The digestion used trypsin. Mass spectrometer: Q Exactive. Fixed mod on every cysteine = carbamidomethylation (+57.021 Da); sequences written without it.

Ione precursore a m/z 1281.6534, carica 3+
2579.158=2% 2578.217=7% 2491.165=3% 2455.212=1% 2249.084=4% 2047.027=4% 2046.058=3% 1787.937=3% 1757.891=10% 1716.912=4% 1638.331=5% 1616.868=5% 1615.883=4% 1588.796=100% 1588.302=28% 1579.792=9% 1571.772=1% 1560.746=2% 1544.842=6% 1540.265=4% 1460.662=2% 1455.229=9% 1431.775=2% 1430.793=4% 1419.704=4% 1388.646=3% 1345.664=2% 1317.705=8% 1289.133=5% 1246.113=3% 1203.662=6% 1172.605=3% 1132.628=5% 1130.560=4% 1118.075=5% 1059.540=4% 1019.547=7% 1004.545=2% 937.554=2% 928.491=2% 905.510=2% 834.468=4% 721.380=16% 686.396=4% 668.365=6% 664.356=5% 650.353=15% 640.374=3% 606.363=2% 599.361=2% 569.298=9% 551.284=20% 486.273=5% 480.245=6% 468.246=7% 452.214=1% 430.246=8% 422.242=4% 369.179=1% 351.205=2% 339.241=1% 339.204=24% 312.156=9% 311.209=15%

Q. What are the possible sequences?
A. ETVPAAVPGIAFLSGGQSDEEATANLNAINAIGPHPWK
Assignment confidence: 0.99

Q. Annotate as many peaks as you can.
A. 430.246 y3, 664.356 y5, 721.380 y6, 834.468 y7, 905.510 y8, 1019.547 y9, 1132.628 y10, 1203.662 y11, 1317.705 y12, 1430.793 y13, 1544.842 y14, 1615.883 y15, 1716.912 y16, 1787.937 y17, 2046.058 y19, 1289.133 y25^2, 1345.664 y26^2, 1588.302 y31^2, 569.298 b6, 668.365 b7, 1579.792 y31-17^2, 312.156 b3-18, 480.245 b5-18, 551.284 b6-18, 650.353 b7-18, 640.374 a7, 339.204 internal VPAA, 486.273 internal PGIAF, 599.361 internal PGIAFL, 1588.796 y31^2+i

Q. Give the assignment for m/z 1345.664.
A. m/z: 1345.664 | Ion: y26^2 | Description: the last 26 residues (LSGGQSDEEATANLNAINAIGPHPWK), charge 2+

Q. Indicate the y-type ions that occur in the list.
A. y3, y5, y6, y7, y8, y9, y10, y11, y12, y13, y14, y15, y16, y17, y19, y25, y26 and y31.

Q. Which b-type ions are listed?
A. b6 and b7.